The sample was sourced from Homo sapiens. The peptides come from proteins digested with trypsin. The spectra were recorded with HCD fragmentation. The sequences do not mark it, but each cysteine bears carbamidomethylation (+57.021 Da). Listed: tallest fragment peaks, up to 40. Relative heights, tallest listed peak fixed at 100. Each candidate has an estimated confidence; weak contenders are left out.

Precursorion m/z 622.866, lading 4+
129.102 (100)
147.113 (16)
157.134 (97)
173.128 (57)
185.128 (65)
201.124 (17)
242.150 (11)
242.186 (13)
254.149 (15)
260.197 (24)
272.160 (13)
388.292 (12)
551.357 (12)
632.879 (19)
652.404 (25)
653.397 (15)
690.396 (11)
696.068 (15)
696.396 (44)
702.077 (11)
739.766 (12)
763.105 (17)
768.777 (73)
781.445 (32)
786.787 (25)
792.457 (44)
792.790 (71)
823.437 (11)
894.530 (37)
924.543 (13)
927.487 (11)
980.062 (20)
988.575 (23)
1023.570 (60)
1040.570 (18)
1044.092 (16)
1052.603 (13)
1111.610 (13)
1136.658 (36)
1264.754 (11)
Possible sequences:
- LASLQQENKVLKIELETYKLK (confidence 0.99)
Chemical formula: C113H194N28O34; Calculated monoisotopic mass: 2487.4312 Da; Explained intensity: 85%; Backbone bonds with an ion: 17 of 20; Protein: Coiled-coil domain-containing protein 6 (CCDC6, Q16204); Location: 63-83
Ions assigned:
- y1-H2O, 129.10
- y1, 147.11
- a2, 157.13
- int SL-CO, 173.13
- b2, 185.13
- int SL, 201.12
- int LQ, 242.15
- y2-H2O, 242.19
- b3-H2O, 254.15
- y2, 260.20
- b3, 272.16
- y3, 388.29
- y4, 551.36
- y10^2+, 632.88
- y5, 652.40
- y17^3+, 702.08
- y18^3+, 739.77
- y19^3+, 768.78
- y6, 781.45
- y20^3+, 792.46
- y20^3+ M+1, 792.79
- y7, 894.53
- y15^2+, 924.54
- y16-NH3^2+, 980.06
- y16^2+, 988.58
- y8, 1023.57
- y17-NH3^2+, 1044.09
- y17^2+, 1052.60
- b10, 1111.61
- y9, 1136.66
- y10, 1264.75